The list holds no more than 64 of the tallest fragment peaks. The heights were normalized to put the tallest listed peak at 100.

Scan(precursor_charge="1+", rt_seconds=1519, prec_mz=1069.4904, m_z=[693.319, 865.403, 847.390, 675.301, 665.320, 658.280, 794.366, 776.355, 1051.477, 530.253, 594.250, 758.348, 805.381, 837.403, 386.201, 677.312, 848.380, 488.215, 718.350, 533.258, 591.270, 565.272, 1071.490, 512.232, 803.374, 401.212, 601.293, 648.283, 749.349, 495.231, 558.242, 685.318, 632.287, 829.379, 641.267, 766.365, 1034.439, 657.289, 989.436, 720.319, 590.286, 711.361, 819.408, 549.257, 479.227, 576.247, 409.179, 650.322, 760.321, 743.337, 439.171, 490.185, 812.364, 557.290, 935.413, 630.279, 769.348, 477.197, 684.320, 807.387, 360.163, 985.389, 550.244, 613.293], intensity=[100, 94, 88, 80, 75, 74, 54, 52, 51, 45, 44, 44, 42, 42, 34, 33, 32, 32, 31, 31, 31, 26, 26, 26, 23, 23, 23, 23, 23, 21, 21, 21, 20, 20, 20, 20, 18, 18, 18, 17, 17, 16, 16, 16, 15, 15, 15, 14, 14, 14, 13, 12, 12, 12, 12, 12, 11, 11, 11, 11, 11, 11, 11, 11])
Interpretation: YTSQGGVTAW
Probability: 99%
Modifications: none
Monoisotopic mass: 1068.4876 Da
Mass error: -4.2 ppm
Bonds covered: 7 of 9
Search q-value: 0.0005
Organism: Homo sapiens
Precursor neutral mass: 1068.483 Da
Assigned peaks:
y6	590.286
b6	594.250
a7	665.320
b7-H2O	675.301
b7	693.319
y7	718.350
a8	766.365
b8-H2O	776.355
b8	794.366
y8	805.381
a9	837.403
b9-H2O	847.390
b9-NH3	848.380
b9	865.403
p-H2O	1051.477

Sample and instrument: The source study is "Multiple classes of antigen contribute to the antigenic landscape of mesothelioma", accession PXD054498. Organism of origin: Homo sapiens. Conditions of this sample: material: pleural effusion cells; clinical group: epithelioid malignant pleural mesothelioma; extract: HLA class I peptides (W6/32 immunoprecipitation). Digestion protocol: none (no protease). The peptides were measured on Bruker Daltonics timsTOF series.